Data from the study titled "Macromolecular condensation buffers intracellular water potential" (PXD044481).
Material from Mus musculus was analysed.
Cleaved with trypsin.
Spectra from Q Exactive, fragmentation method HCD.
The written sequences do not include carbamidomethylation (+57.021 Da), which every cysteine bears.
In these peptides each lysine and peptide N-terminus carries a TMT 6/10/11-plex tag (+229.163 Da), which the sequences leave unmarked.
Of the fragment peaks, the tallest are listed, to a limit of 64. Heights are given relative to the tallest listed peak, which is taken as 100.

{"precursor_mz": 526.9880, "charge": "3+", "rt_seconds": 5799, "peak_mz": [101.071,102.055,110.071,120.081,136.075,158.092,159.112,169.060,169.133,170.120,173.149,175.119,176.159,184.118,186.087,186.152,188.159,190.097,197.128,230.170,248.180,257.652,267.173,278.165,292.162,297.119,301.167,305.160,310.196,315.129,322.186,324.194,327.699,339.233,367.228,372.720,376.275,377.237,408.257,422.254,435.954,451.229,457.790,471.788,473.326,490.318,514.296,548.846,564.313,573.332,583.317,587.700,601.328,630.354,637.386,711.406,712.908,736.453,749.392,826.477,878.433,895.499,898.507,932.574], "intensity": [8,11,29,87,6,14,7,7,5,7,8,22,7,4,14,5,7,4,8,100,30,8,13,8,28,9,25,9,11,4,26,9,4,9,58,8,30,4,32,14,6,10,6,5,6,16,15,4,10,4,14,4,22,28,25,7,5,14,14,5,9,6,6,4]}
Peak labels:
* 376.275 = y1 +K
* 490.318 = y2 +N
* 637.386 = y3 +F
* 736.453 = y4 +V
* 932.574 = y6 +PV
* 377.237 = b1 +F
* 267.173 = b2^2 +R
* 324.194 = b3^2 +N
* 372.720 = b4^2 +P
* 422.254 = b5^2 +V
* 471.788 = b6^2 +V
* 630.354 = b3-NH3
* 826.477 = b5-NH3
* 120.081 = imm. F
* 230.170 = intact tag
Plausible peptides:
- FRNPVVFNK, 0.99
Mods: only the fixed ones; Calculated mass: 1577.9448 Da; Precursor error: -1.6 ppm; Taxon: Mus musculus; Measured neutral mass: 1577.942 Da
Looks chimeric with: HFSVEGQLEFR (3+, m/z 526.61): y1 175.119, y2 322.186, y3 451.229, b2 514.296, y4 564.313, b3 601.328, y6 749.392, y7 878.433